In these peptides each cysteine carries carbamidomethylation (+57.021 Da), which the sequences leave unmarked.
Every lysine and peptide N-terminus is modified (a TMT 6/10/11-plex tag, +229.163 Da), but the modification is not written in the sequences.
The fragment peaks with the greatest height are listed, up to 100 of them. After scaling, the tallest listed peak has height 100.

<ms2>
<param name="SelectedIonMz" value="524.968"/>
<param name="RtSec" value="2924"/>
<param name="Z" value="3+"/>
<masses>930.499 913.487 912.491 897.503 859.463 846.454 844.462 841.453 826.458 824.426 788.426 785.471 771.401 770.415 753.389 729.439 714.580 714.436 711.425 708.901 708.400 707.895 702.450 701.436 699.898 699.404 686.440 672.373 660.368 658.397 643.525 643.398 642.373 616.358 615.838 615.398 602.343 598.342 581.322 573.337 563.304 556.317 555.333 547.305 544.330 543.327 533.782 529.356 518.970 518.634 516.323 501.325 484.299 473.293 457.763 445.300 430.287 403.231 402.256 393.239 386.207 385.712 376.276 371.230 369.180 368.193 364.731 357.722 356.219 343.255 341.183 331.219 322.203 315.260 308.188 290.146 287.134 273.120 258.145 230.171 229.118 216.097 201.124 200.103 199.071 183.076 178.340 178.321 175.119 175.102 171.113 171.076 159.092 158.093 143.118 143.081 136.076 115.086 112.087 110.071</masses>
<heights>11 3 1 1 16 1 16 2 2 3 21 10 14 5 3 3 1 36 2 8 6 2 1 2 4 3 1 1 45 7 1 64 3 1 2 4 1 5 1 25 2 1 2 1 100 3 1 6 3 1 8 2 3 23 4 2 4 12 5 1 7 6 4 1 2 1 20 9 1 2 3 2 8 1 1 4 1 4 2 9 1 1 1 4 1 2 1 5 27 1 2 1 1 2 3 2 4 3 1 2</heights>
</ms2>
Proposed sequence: TAAAVAAQSGILDR (very strong)
Elemental formula: C64[13C]4H118N19[15N]O22; Calculated mass: 1571.8834 Da; Backbone bonds with an ion: 12 of 13; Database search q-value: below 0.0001; Protein: Sulfide:quinone oxidoreductase, mitochondrial (SQOR, Q9Y6N5); Position in protein: 345-358; Residues the ladder does not order: G10-I11
Ions assigned:
  112.087 immonium R-NH3
  115.086 int AA-CO
  143.081 int AA
  143.118 int AV-CO
  158.093 y1-NH3
  171.113 int AV
  175.119 y1
  200.103 int AQ
  201.124 int LD-CO
  216.097 int QS
  229.118 int LD
  230.171 intact tag
  258.145 int SGI
  273.120 y2-NH3
  287.134 int AQS
  290.146 y2
  331.219 b1
  371.230 int SGIL
  385.712 y7-H2O++
  386.207 y3-NH3
  402.256 b2
  403.231 y3
  445.300 a3
  473.293 b3
  518.970 precursor-H2O+++
  544.330 b4
  573.337 y5
  643.398 b5
  660.368 y6
  686.440 a6
  714.436 b6
  770.415 y7-H2O
  771.401 y7-NH3
  785.471 b7
  788.426 y7
  841.453 y8-H2O
  859.463 y8
  912.491 y9-H2O
  930.499 y9
Likely also present: LSVEADINGLRR (3+), giving b2 430.287, y4 501.325, b3 529.356, b4 658.397, b5 729.439, b6 844.462

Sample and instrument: The sample under study is from Homo sapiens. Experimental condition: material: cultured cells. Proteins were proteolysed with trypsin. MS instrument: Orbitrap Fusion Lumos | fragmentation: HCD.